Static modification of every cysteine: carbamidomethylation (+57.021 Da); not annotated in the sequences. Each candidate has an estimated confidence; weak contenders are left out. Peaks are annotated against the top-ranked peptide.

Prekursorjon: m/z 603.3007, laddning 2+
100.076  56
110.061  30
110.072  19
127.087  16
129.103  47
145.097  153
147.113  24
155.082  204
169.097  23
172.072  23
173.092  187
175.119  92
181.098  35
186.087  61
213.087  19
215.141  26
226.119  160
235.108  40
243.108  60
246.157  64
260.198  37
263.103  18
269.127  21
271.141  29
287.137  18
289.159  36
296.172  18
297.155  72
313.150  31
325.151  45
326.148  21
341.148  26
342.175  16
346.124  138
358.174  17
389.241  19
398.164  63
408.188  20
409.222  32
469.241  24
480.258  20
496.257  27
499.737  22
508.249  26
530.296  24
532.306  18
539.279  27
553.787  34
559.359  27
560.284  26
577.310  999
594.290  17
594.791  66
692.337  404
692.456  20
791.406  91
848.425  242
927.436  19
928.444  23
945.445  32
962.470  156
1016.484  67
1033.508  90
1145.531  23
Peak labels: a_2 (145.097) | b_2-H2O (155.082) | int PA (169.097) | int NG (172.072) | b_2 (173.092) | y_1 (175.119) | int AN (186.087) | int DP (213.087) | b_3-H2O (226.119) | int AY (235.108) | int ANG (243.108) | y_2 (246.157) | int TAN-H2O (269.127) | int NGV (271.141) | int TAN (287.137) | b_4-NH3 (341.148) | int ANGV (342.175) | b_4 (358.174) | b_5-NH3 (398.164) | y_3 (409.222) | y_4 (480.258) | b_6-H2O (496.257) | y_10-H2O 2+ (508.249) | y_5-NH3 (560.284) | y_5 (577.310) | prec-H2O 2+ (594.290) | prec-NH3 2+ (594.791) | y_6 (692.337) | y_7 (791.406) | y_8 (848.425) | y_9-NH3 (945.445) | y_9 (962.470) | y_10-NH3 (1016.484) | y_10 (1033.508)
Likeliest peptide: ATANGVDPAYAR
Assignment confidence: firm
Theoretical neutral mass: 1204.5836 Da; Share of listed intensity explained: 79%; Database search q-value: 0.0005; Protein: Chorismate mutase (A8H32_11500, A0AAW9D0J6); Position in protein: 79-90; Organism: Burkholderia thailandensis; Neutral mass: 1204.587 Da; Stretches of unproven order: A1-T2

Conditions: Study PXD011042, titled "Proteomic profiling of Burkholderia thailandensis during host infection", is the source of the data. The study's record names Homo sapiens and Burkholderia thailandensis. Sample details: extract: total lysate (input); fraction: gel band 9. Enzymatic digestion was performed using trypsin. Acquired on Q Exactive.